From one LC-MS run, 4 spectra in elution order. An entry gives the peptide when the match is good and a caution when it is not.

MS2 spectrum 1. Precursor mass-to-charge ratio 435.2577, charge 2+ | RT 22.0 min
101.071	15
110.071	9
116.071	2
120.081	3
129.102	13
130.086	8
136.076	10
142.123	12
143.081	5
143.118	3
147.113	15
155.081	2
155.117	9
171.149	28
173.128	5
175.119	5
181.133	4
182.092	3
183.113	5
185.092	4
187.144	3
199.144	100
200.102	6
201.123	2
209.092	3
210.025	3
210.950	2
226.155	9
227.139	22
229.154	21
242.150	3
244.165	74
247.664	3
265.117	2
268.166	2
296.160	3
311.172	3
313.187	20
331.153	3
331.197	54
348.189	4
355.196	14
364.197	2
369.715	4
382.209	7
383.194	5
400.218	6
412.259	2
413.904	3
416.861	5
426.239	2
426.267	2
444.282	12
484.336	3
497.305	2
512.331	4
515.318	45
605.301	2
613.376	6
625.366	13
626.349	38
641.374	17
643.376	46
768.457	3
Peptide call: unassigned

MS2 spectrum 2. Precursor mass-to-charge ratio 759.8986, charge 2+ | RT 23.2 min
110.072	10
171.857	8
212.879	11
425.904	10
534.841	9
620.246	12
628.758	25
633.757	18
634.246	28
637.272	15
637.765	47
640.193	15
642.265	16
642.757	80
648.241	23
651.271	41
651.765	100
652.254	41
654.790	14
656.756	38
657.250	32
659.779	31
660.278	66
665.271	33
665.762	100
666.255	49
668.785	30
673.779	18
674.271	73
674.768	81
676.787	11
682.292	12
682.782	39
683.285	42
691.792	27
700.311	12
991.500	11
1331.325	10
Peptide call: no confident match

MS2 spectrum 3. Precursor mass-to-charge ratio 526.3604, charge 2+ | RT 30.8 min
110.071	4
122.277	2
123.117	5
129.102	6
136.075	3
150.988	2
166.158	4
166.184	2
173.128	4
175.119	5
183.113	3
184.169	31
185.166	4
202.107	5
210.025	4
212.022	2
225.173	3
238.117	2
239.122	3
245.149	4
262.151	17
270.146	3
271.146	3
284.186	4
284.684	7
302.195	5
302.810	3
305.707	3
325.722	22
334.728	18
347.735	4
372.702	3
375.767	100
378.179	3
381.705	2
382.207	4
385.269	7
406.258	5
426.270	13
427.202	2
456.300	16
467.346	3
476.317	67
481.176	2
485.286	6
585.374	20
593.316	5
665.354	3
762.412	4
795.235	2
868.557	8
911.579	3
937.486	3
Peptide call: no peptide assigned

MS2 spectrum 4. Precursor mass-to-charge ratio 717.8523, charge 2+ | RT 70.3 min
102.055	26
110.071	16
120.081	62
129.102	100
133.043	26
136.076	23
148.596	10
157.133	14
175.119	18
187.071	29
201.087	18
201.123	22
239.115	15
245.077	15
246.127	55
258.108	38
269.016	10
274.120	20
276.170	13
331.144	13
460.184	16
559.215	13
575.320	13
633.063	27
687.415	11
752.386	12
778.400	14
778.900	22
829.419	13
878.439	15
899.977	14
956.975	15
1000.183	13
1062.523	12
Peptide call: unidentified

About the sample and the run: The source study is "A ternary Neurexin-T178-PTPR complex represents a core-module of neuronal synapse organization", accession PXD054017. Species in the dataset: Mus musculus and Rattus norvegicus. Proteins were cut into peptides with trypsin.